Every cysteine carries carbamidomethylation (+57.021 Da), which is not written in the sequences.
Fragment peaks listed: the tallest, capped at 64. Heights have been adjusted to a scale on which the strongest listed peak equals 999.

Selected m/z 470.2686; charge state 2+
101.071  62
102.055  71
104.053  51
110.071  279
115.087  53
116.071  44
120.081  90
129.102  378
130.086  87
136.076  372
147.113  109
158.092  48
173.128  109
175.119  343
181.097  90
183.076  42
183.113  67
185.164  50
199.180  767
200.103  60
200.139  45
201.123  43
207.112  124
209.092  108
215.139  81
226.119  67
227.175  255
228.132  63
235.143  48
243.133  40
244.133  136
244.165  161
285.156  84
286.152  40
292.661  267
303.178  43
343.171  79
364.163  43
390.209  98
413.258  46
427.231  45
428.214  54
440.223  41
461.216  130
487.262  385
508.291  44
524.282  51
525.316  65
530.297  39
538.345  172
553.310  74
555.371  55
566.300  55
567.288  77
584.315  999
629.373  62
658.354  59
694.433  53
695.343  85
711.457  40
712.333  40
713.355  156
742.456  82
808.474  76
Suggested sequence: LLEPPSQR - high, 99%
Modified residues: none
Molecular formula: C41H70N12O13
Calculated monoisotopic mass: 938.5185 Da
Matched intensity: 50%
Organism: Neurospora crassa
Observed mass: 938.523 Da
Ions assigned:
mz,ion
584.315,y_5
199.180,a_2
487.262,y_4
175.119,y_1
292.661,y_5++
227.175,b_2
713.355,y_6
244.133,y_4++
390.209,y_3
695.343,y_6-H2O
215.139,int(LE-CO)
567.288,y_5-NH3
102.055,Imm-E
101.071,Imm-Q
566.300,y_5-H2O
158.092,y_1-NH3
303.178,y_2
243.133,int(LE)
286.152,y_2-NH3

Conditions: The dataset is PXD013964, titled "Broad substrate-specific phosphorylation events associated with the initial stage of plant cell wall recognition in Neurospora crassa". Sample species: Neurospora crassa. Enzyme: trypsin. MS used: Q Exactive.